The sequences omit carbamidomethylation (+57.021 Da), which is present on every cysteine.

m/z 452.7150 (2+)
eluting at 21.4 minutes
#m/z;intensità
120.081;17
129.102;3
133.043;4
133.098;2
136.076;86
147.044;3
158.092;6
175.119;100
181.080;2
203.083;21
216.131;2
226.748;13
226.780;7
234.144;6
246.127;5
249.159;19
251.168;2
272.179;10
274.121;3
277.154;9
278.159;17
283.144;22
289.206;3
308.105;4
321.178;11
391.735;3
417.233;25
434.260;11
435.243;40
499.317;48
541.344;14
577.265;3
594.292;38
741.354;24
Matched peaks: -
First choice: not identified
Neutral mass: 903.415 Da

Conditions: Sample details: material: venom (pooled per species); extract: in-solution tryptic digest (FASP); setting: wild-caught, Amazon rainforest. The digest was prepared with trypsin. The peptides were measured on Orbitrap Exploris 480.